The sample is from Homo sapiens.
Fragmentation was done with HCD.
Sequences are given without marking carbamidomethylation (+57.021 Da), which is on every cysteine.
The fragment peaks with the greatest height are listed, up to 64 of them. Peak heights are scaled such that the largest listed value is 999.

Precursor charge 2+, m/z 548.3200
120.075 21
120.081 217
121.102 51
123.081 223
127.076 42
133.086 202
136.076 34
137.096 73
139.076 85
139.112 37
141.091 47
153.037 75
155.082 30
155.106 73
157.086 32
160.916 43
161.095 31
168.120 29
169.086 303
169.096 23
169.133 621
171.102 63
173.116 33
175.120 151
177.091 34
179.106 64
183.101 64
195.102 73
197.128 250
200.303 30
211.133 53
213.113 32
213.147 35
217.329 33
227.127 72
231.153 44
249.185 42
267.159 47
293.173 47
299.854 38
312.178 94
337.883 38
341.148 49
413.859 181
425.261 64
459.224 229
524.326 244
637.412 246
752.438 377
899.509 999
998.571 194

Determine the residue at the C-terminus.
Arginine (R).

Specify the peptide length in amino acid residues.
Residue count: 9.

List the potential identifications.
PVFDIVIHR (very strong)

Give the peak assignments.
120.081 [imm F], 169.133 [a2], 175.120 [y1], 197.128 [b2], 312.178 [y2], 425.261 [y3], 459.224 [b4], 524.326 [y4], 637.412 [y5], 752.438 [y6], 899.509 [y7], 998.571 [y8]

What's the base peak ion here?
Assignment for m/z 899.509: y7, i.e. the last 7 residues (FDIVIHR), charge 1+.

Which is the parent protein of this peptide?
Mediator of RNA polymerase II transcription subunit 23 (MED23, Q9ULK4), residues 965 to 973.